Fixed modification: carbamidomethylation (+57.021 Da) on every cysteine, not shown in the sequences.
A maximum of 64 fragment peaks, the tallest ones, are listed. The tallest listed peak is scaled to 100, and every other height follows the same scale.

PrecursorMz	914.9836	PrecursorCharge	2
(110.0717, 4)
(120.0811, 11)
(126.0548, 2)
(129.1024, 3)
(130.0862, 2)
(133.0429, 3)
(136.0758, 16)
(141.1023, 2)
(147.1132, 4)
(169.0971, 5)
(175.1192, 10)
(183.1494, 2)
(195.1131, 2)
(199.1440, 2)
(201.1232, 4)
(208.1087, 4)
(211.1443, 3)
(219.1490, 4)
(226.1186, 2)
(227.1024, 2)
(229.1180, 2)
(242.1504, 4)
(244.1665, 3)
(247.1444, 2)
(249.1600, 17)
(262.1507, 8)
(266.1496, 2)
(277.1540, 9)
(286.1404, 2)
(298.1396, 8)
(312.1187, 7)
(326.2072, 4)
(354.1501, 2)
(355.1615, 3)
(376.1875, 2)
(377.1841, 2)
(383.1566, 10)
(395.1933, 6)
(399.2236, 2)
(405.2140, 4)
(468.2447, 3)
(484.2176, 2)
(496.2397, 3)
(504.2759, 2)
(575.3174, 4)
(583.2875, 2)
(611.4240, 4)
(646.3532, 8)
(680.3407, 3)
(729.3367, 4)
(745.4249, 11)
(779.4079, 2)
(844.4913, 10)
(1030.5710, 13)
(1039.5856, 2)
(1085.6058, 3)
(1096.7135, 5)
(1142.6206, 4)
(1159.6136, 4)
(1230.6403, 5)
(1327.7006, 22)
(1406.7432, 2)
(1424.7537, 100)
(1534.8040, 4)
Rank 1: YLQPPAEWVVAALESR (prob. 0.99)
Formula: C85H129N21O24
Explained intensity: 71%
Bond coverage: 13 of 15
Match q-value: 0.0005
Identified fragments:
| m/z | ion |
|---|---|
| 136.0758 | Imm-Y |
| 141.1023 | internal PA-CO |
| 169.0971 | internal PA |
| 175.1192 | y1 |
| 195.1131 | internal PP |
| 199.1440 | internal VV |
| 226.1186 | internal QP |
| 242.1504 | internal LQ |
| 249.1600 | a2 |
| 262.1507 | y2 |
| 266.1496 | internal PPA |
| 277.1540 | b2 |
| 298.1396 | internal PAE |
| 395.1933 | internal PPAE |
| 405.2140 | b3 |
| 484.2176 | internal PAEW |
| 504.2759 | y4 |
| 575.3174 | y5 |
| 583.2875 | internal PAEWV |
| 646.3532 | y6 |
| 680.3407 | internal PPAEWV |
| 745.4249 | y7 |
| 844.4913 | y8 |
| 1030.5710 | y9 |
| 1159.6136 | y10 |
| 1230.6403 | y11 |
| 1327.7006 | y12 |
| 1406.7432 | y13-H2O |
| 1424.7537 | y13 |
| 1534.8040 | y14-H2O |

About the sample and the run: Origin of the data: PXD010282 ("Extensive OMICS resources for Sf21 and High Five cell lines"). Species listed for the study: Spodoptera frugiperda and Trichoplusia ni. Sample details: strain: Sf21; material: cells; extract: tryptic peptides, high pH reversed-phase prefractionated; method: MaxQuant Andromeda peak list, HCD FTMS. Enzyme used for proteolysis: trypsin. The peak lists were processed by MaxQuant, which moves fragments of known charge to their 1+ m/z.